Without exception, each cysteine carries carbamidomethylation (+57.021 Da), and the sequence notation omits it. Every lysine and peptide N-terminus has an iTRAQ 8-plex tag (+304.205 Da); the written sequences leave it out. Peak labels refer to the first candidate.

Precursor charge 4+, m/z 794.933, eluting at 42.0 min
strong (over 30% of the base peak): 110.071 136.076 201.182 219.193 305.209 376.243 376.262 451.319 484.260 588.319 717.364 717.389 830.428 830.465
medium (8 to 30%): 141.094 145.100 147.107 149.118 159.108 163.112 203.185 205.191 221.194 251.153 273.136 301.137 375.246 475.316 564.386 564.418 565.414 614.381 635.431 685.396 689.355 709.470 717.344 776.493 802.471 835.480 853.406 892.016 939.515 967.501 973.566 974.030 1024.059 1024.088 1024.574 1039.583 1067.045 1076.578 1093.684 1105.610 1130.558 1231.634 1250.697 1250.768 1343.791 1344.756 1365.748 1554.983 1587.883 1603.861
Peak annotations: 451.319 [y1 +K], 614.381 [y2 +Y], 1093.684 [y7], 835.480 [y12²⁺], 892.016 [y13²⁺ +L], 973.566 [y14²⁺ +Y], 1024.088 [y15²⁺ +T], 1105.610 [y16²⁺ +Y], 376.243 [b1 +A], 588.319 [b3 +PD], 717.364 [b4 +E], 830.465 [b5 +L], 967.501 [b6 +H], 484.260 [b6²⁺], 1130.558 [b7 +Y], 1231.634 [b8 +T], 853.406 [b12-H2O²⁺], 939.515 [a6], 110.071 [Imm-H], 136.076 [Imm-Y], 305.209 [cleaved tag]
Match: APDELHYTYLDTFGRPVIVAYK
Confidence: near certain, 99%
Modifications: only the fixed ones
Bonds covered: 12 of 21
Protein: Dolichyl-diphosphooligosaccharide--protein glycosyltransferase subunit 1 (RPN1, A0ABI7X044)
Protein positions: 392-413
Precursor neutral mass: 3175.703 Da
Stretches of unproven order: P2-D3, D11-R15, P16-A20

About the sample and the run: The sample analysed here came from Felis catus. Sample details: time: 7 days post-infection. Peptides were produced with trypsin as the protease. Instrument: TripleTOF 5600.